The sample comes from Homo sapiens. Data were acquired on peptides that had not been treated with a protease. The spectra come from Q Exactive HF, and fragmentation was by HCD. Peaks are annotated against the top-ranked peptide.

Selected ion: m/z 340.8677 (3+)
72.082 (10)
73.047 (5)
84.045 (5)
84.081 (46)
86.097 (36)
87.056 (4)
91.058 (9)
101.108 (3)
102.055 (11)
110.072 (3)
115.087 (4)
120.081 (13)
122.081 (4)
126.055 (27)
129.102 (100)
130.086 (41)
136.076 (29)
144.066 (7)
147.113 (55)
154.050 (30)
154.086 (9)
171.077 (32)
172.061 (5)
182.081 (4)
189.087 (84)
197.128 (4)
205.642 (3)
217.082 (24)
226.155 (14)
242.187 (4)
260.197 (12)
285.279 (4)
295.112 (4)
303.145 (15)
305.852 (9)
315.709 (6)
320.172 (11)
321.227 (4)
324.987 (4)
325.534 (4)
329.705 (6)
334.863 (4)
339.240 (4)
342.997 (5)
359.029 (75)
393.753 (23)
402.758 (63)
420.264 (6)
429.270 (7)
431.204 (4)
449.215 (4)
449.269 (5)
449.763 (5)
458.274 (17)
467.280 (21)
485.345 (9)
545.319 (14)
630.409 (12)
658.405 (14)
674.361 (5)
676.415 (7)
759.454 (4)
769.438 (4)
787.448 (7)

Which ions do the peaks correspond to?
y(1) +K = 147.11, y(2) +I = 260.20, y(4) +PK = 485.35, y(5)^2+ +R = 321.23, y(6)^2+ +Y = 402.76, y(7)^2+ +E = 467.28, b(2) +SE = 217.08, y(1)-18 = 129.10, y(1)-17 = 130.09, y(2)-18 = 242.19, y(7)-18^2+ = 458.27, a(2) = 189.09, precursor-18^3+ = 334.86, internal PKI = 339.24, internal EYR-18 = 431.20, internal EYR = 449.22, internal YRPK = 545.32, immonium E-18 = 84.05, immonium K-17 = 84.08, immonium L/I = 86.10, immonium K = 101.11, immonium E = 102.06, immonium Y = 136.08

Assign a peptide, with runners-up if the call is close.
SEYRPKIK
How sure: 0.99

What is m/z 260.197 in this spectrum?
For m/z 260.197, the assignment is y(2): the last 2 residues (IK), charge 1+.

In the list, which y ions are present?
y1, y2, y4, y5, y6 and y7.

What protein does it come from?
High mobility group protein B1 (HMGB1, P09429), residues 107 to 114 (other genes whose proteins hold it: 1).